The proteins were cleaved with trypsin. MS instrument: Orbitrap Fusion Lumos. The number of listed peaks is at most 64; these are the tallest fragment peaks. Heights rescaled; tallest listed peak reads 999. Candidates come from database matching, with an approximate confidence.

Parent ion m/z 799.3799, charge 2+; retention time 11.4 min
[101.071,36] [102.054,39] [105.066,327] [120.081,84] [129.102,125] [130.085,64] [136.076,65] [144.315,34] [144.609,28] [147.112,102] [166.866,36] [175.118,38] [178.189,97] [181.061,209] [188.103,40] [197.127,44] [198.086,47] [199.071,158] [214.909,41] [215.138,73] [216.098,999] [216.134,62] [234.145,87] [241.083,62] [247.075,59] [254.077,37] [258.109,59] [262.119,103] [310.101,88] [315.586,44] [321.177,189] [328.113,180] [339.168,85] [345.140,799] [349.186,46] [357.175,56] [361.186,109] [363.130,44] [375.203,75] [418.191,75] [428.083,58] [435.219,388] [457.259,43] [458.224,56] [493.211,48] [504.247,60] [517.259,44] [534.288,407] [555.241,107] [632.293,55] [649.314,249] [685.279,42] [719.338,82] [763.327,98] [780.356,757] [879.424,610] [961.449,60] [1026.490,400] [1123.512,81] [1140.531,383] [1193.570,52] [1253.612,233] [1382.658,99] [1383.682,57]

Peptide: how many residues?
14 residues.

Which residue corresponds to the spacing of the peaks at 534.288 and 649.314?
gap=115.026; residue=aspartate (D); residue mass=115.027

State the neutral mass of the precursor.
1596.745 Da, found by subtracting 1.00728 from the m/z and multiplying the difference by 2.

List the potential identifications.
1. SQELNFVMDVNSSK (confidence 99%)

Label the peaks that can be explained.
216.098 b2+
345.140 b3+
780.356 y7+
879.424 y8+
534.288 y5+
1026.490 y9+
435.219 y4+
1140.531 y10+
649.314 y6+
1253.612 y11+
321.177 y3+
328.113 b3-NH3+
199.071 b2-NH3+
129.102 y1-H2O+
361.186 NFV internal
555.241 b5-NH3+
262.119 NF internal
147.112 y1+
1382.658 y12+
763.327 y7-NH3+
234.145 y2+
339.168 ELN-H2O internal
120.081 immonium F
719.338 b6+
1123.512 y10-NH3+
375.203 LNF internal
418.191 y4-NH3+
130.085 y1-NH3+
216.134 y2-H2O+
504.247 ELNF internal
258.109 QE internal
247.075 MD internal
458.224 b4+
357.175 ELN internal
632.293 y6-NH3+
493.211 FVMD internal
198.086 b2-H2O+
517.259 y5-NH3+
188.103 a2+
102.054 immonium E
101.071 immonium Q

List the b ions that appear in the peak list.
b2, b3, b4 and b6.